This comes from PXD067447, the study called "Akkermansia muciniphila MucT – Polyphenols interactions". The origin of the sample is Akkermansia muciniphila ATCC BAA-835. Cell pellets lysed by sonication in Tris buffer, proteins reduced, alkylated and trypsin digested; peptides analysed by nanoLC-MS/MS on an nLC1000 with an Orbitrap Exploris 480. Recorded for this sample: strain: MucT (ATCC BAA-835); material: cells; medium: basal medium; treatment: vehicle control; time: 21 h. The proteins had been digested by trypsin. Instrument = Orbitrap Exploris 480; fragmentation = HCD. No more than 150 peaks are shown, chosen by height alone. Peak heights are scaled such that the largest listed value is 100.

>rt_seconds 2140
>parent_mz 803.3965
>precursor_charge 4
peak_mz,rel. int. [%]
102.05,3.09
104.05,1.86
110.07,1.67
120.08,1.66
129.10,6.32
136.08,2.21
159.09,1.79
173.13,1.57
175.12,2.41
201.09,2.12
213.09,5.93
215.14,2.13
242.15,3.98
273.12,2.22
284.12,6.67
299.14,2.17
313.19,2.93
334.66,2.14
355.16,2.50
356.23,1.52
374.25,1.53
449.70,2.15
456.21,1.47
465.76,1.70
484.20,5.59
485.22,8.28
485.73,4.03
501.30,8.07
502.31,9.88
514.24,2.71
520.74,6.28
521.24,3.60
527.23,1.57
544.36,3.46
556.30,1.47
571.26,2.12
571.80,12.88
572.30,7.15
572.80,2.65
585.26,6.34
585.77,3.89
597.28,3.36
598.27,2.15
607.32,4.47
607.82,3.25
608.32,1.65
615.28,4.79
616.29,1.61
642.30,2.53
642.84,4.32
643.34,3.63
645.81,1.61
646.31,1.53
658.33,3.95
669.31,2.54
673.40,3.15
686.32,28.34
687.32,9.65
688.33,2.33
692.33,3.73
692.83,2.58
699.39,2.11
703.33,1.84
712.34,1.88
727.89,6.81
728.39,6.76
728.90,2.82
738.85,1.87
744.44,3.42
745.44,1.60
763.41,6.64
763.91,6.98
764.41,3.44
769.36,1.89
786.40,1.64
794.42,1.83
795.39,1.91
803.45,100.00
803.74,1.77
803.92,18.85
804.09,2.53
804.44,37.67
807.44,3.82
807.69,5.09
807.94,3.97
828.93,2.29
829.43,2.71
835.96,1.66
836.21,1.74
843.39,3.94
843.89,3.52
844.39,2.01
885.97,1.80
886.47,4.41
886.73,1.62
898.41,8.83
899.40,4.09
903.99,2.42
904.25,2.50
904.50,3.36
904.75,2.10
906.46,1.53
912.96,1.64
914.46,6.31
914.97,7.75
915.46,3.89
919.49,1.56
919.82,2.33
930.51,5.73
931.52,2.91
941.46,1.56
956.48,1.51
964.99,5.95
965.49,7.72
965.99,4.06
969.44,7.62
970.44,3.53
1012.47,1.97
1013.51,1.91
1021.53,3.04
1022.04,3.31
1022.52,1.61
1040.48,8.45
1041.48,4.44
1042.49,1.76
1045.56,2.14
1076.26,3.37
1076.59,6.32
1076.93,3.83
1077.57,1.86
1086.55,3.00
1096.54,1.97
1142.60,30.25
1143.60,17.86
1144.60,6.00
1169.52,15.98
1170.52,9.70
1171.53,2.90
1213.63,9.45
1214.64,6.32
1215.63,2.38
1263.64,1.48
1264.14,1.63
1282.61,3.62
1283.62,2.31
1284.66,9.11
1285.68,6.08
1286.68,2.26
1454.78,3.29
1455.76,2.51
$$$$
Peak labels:
- Imm-E, 102.05
- Imm-M, 104.05
- Imm-W, 159.09
- y1, 175.12
- int(AE), 201.09
- int(PD), 213.09
- int(LT), 215.14
- int(AGL), 242.15
- int(TGN), 273.12
- int(APD), 284.12
- b6-H2O²⁺, 299.14
- int(AGLA), 313.19
- b7-H2O²⁺, 334.66
- y3, 374.25
- b9²⁺, 449.70
- y8²⁺, 465.76
- int(PDAAE), 484.20
- b10²⁺, 485.22
- b10²⁺ M+1, 485.73
- b5, 514.24
- b11²⁺, 520.74
- b11²⁺ M+1, 521.24
- y5, 544.36
- y10²⁺, 571.80
- y10²⁺ M+1, 572.30
- y10²⁺ M+2, 572.80
- b12²⁺, 585.26
- b12²⁺ M+1, 585.77
- b6-H2O, 597.28
- y11²⁺, 607.32
- y11²⁺ M+1, 607.82
- y11²⁺ M+2, 608.32
- b6, 615.28
- b6 M+1, 616.29
- y12²⁺, 642.84
- y12²⁺ M+1, 643.34
- a7, 658.33
- y6, 673.40
- b7, 686.32
- b7 M+1, 687.32
- b7 M+2, 688.33
- b14²⁺, 692.33
- b14²⁺ M+1, 692.83
- y13²⁺, 699.39
- y14²⁺, 727.89
- y14²⁺ M+1, 728.39
- y14²⁺ M+2, 728.90
- y7, 744.44
- y7 M+1, 745.44
- y15²⁺, 763.41
- y15²⁺ M+1, 763.91
- y15²⁺ M+2, 764.41
- y16²⁺, 828.93
- y16²⁺ M+1, 829.43
- b17²⁺, 843.39
- b17²⁺ M+1, 843.89
- b17²⁺ M+2, 844.39
- b9, 898.41
- b9 M+1, 899.40
- y18²⁺, 914.46
- y18²⁺ M+1, 914.97
- y18²⁺ M+2, 915.46
- y8, 930.51
- y8 M+1, 931.52
- y19-NH3²⁺, 956.48
- y19²⁺, 964.99
- y19²⁺ M+1, 965.49
- y19²⁺ M+2, 965.99
- b10, 969.44
- b10 M+1, 970.44
- y20²⁺, 1021.53
- y20²⁺ M+1, 1022.04
- b11, 1040.48
- b11 M+1, 1041.48
- b11 M+2, 1042.49
- y10, 1142.60
- y10 M+1, 1143.60
- y10 M+2, 1144.60
- b12, 1169.52
- b12 M+1, 1170.52
- b12 M+2, 1171.53
- y11, 1213.63
- y11 M+1, 1214.64
- y11 M+2, 1215.63
- b13, 1282.61
- b13 M+1, 1283.62
- y12, 1284.66
- y14, 1454.78
Top hit: RGDGQTAPDAAELTGNMAGLAAPDWAEGLKAR [near certain, 99%]
Elemental formula: C135H216N42O47S; Calculated mass: 3209.5524 Da; Matched intensity: 60%; Source protein: Thiol:disulfide interchange protein-like protein (Amuc_0343, B2UMX6); Protein positions: 172-203; Species: Akkermansia muciniphila